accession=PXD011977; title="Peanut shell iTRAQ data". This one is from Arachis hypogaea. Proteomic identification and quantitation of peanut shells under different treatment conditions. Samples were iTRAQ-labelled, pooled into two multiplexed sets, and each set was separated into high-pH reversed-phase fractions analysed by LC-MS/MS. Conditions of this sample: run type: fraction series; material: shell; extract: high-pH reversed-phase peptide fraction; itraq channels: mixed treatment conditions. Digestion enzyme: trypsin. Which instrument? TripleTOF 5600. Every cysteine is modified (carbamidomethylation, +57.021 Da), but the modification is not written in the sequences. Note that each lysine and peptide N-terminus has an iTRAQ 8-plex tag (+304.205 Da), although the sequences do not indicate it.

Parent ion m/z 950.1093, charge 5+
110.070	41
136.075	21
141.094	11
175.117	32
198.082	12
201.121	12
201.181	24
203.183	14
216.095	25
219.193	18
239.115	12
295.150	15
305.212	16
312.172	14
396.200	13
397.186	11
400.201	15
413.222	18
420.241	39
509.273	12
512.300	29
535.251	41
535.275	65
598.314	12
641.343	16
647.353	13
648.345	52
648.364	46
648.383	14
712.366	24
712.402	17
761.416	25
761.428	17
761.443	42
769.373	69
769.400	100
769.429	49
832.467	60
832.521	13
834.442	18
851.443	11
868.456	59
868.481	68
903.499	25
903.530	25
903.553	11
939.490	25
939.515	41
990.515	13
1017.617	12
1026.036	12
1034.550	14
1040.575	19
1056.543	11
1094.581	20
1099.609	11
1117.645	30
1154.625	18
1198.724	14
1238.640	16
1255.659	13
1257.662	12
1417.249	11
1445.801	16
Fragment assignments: 175.12 y1 +R, 413.22 y3 +TH, 512.30 y4 +V, 641.34 y5 +E, 712.37 y6 +A, 769.40 y7 +G, 868.46 y8 +V, 939.49 y9 +A, 1255.66 y12 +TNT, 420.24 b1 +D, 535.28 b2 +D, 648.35 b3 +L, 761.43 b4 +I, 832.47 b5 +A, 903.50 b6 +A, 1117.65 b8 +LT, 1445.80 b11 +VND, 990.52 b22³⁺, 1056.54 b24³⁺ +VV, 1094.58 b25³⁺ +N, 295.15 y2-NH3, 396.20 y3-NH3, 312.17 y5-H2O²⁺, 851.44 y8-NH3, 1099.61 b8-H2O, 201.12 internal-TV, 216.10 internal-TN, 239.12 internal-TH, 598.31 internal-PLTNTA, 761.44 internal-VNDK, 110.07 Imm-H, 136.08 Imm-Y, 305.21 tag ion
Best candidate: DDLIAALTVNDKGDALNASYYHVVNPLTNTAVGAEVTHR, probability 99%
PTMs: only the fixed ones
Calculated monoisotopic mass: 4745.4874 Da
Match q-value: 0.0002
Order not shown by the fragments: L7-T8, V9-D11, K12-H22, P26-L27, T28-T30, T37-H38